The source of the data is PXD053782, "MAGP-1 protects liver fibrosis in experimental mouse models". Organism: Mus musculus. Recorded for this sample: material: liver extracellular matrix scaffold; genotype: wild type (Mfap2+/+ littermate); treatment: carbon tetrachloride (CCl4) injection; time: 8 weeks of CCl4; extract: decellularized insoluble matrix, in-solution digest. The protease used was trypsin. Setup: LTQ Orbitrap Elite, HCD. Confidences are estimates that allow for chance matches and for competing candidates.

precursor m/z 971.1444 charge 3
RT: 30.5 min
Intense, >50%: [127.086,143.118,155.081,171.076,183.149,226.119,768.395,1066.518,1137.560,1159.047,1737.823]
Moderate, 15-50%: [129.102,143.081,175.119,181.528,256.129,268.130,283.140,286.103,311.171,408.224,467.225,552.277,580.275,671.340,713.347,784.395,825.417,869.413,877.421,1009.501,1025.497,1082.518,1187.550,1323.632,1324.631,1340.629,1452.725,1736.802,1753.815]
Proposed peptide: GLTGPIGP[+15.9949]P[+15.9949]GPAGAP[+15.9949]GDKGEAGPSGPP[+15.9949]GPTGAR
How sure: speculative, 10%
Also possible: GLTGPIGPP[+15.9949]GP[+15.9949]AGAP[+15.9949]GDKGEAGPSGPP[+15.9949]GPTGAR, speculative, 10%; GLTGP[+15.9949]IGPP[+15.9949]GPAGAP[+15.9949]GDKGEAGPSGPP[+15.9949]GPTGAR, speculative, 5%
Fragment ions (best match):
- y8, 768.395
- y12, 1066.518
- internal GPA, 226.119
- a2, 143.118
- y13, 1137.560
- y7, 671.340
- y19, 1736.802
- b31-H2O(2+), 1324.631
- y9, 825.417
- b4-H2O, 311.171
- y15, 1323.632
- y1, 175.119
- b5-H2O, 408.224
- internal P[+15.9949]GP, 268.130
- y11, 1009.501
- internal P[+15.9949]GD, 286.103
- internal P[+15.9949]GPAGA, 467.225
- internal TGP, 256.129
- internal GPAG, 283.140